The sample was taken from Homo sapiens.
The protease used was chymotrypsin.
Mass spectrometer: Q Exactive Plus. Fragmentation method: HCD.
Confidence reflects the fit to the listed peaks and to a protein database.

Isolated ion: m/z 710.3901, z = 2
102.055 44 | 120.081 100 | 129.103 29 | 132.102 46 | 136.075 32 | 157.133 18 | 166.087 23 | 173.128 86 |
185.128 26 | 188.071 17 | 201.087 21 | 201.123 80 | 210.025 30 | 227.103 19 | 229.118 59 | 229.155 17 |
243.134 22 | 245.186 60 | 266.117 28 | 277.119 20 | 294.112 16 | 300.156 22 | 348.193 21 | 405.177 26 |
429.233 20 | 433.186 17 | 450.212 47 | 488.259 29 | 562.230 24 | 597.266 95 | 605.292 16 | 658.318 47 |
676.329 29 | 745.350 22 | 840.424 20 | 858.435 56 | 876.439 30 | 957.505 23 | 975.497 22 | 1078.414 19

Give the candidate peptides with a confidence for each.
SIFEQASIVEALL - near certain

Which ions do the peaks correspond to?
132.102 -> y1, 245.186 -> y2, 201.123 -> b2, 348.193 -> b3, 605.292 -> b5, 676.329 -> b6, 876.439 -> b8, 658.318 -> b6-H2O, 745.350 -> b7-H2O, 858.435 -> b8-H2O, 957.505 -> b9-H2O, 173.128 -> a2, 157.133 -> internal-AL-CO, 185.128 -> internal-AL, 201.087 -> internal-EA, 229.118 -> internal-VE, 277.119 -> internal-FE, 300.156 -> internal-VEA, 405.177 -> internal-FEQ, 429.233 -> internal-SIVE, 102.055 -> imm(E), 120.081 -> imm(F)